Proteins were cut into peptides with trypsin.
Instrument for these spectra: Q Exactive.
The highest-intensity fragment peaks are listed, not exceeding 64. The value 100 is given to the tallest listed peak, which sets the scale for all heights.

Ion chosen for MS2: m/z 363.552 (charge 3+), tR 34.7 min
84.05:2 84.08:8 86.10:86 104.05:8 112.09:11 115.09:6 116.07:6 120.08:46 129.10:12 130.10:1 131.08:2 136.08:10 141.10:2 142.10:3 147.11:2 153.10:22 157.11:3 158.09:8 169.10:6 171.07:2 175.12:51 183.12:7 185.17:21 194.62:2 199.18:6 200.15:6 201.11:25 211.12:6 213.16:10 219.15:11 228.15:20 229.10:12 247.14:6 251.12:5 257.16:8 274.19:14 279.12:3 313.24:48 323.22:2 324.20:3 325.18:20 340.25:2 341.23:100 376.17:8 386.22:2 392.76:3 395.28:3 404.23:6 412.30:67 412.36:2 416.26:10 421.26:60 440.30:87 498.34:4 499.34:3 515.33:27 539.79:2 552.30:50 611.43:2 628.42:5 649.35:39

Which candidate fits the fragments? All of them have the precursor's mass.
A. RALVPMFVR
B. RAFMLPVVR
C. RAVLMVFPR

A
Ion matches (b and y): 9 for A, 3 for B and 5 for C.

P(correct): 99%
Interpreted peaks: 86.10 is imm L/I, 104.05 is imm M, 112.09 is imm R-NH3, 120.08 is imm F, 157.11 is y1-H2O, 158.09 is y1-NH3, 175.12 is y1, 185.17 is int(LV-CO), 200.15 is a2, 201.11 is int(PM-CO), 211.12 is b2-NH3, 213.16 is int(LV), 219.15 is int(FV-CO), 228.15 is b2, 229.10 is int(PM), 247.14 is int(FV), 251.12 is int(MF-CO), 257.16 is y2-NH3, 274.19 is y2, 279.12 is int(MF), 313.24 is a3, 323.22 is b3-H2O, 324.20 is b3-NH3, 325.18 is y5(2+), 341.23 is b3, 376.17 is int(PMF), 404.23 is y3-NH3, 412.30 is a4, 421.26 is y3, 440.30 is b4, 552.30 is y4, 649.35 is y5